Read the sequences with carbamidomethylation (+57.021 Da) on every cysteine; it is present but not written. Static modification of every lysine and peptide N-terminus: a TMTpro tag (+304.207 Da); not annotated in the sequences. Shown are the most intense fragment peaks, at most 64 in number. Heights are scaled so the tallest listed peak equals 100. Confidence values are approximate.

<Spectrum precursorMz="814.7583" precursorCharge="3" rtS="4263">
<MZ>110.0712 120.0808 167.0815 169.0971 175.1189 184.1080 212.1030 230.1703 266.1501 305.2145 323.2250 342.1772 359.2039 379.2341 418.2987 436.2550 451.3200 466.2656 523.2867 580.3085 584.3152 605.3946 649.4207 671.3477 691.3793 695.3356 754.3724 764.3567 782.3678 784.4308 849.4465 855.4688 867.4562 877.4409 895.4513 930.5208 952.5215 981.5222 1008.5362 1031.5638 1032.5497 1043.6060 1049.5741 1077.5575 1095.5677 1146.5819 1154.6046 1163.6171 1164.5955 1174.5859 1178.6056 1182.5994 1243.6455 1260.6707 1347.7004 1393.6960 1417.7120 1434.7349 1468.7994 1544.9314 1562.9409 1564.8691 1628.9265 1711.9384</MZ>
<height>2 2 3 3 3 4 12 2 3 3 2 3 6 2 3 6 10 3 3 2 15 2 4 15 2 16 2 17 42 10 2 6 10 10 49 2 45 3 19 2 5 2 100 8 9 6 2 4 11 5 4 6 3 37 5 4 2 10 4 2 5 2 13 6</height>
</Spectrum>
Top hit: MSGDSLISSPNPPALSPQPSR
Probability correct: 0.99
Molecular formula: C98[13C]7H173N27[15N]2O35S; Monoisotopic mass: 2441.2545 Da; Precursor mass error: -0.6 ppm; Bonds covered: 18 of 20; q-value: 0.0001; Protein match: Mitochondrial antiviral-signaling protein (Mavs, Q66HG9); Residues: 171-191; Taxon: Rattus norvegicus
Fragment assignments: 1049.5741 y10, 895.4513 b6, 952.5215 y9, 782.3678 b5, 1260.6707 y12, 1008.5362 b7, 764.3567 b5-H2O, 695.3356 b4, 671.3477 y6, 584.3152 y5, 212.1030 internal PN, 1164.5955 b9-H2O, 877.4409 b6-H2O, 1434.7349 y14, 867.4562 a6, 784.4308 y7, 1095.5677 b8, 1077.5575 b8-H2O, 855.4688 y8, 1146.5819 y11-NH3, 1182.5994 b9, 436.2550 b1, 359.2039 y3, 1347.7004 y13, 1032.5497 y10-NH3, 1163.6171 y11, 1393.6960 b11, 184.1080 internal PN-CO, 266.1501 internal PPA, 169.0971 internal PA, 175.1189 y1, 305.2145 intact tag, 523.2867 b2, 1243.6455 y12-NH3, 466.2656 internal PPALS, 342.1772 y3-NH3, 379.2341 internal PPAL, 1417.7120 y14-NH3, 1154.6046 a9, 1031.5638 y10-H2O, 754.3724 a5, 580.3085 b3

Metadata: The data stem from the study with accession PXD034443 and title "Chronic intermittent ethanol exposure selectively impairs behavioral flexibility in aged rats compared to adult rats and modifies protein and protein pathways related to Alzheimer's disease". The sample under study is from Rattus norvegicus. Sample conditions: material: hippocampus; time: aged (70 weeks old at start); tmt mix: ethanol gavage and water gavage rats; fraction: 3. enzyme=trypsin. Instrument used: Q Exactive HF.